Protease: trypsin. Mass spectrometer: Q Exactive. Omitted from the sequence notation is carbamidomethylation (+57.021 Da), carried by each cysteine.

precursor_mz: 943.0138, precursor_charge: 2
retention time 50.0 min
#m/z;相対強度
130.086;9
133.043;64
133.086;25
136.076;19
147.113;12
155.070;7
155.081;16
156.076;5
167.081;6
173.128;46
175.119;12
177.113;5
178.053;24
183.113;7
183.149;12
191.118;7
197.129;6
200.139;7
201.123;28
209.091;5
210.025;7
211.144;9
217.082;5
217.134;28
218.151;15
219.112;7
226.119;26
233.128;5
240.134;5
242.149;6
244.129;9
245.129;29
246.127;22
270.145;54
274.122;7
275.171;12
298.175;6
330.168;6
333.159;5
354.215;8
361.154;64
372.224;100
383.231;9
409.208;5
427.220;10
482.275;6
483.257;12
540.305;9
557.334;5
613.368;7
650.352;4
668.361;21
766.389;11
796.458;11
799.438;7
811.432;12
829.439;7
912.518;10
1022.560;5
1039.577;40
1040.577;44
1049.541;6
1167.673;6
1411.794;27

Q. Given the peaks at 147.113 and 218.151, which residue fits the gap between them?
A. The match is alanine (A): gap 71.038, residue mass 71.037.

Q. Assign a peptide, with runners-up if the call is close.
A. SLCIPFKPLSELQPGAK
Probability: 0.99

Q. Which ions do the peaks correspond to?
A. 130.09 is y(1)-NH3 | 133.04 is imm C(cam) | 147.11 is y(1) | 155.08 is int(PG) | 173.13 is a(2) | 183.11 is b(2)-H2O | 183.15 is int(IP-CO) | 200.14 is y(2)-H2O | 201.12 is b(2) | 211.14 is int(IP) | 217.08 is int(SE) | 217.13 is int(PF-CO) | 218.15 is y(2) | 226.12 is int(QP) | 242.15 is int(LQ) | 245.13 is int(PF) | 246.13 is int(LC-CO) | 274.12 is int(LC) | 275.17 is y(3) | 298.18 is int(PLS) | 330.17 is int(LSE) | 333.16 is a(3) | 354.22 is y(4)-H2O | 361.15 is b(3) | 372.22 is y(4) | 427.22 is int(PLSE) | 483.26 is y(5)-NH3 | 540.31 is int(PLSEL) | 613.37 is y(6) | 668.36 is int(PLSELQ) | 811.43 is y(8)-H2O | 829.44 is y(8) | 1022.56 is y(10)-NH3 | 1039.58 is y(10) | 1040.58 is y(10)+i | 1167.67 is y(11) | 1411.79 is y(13)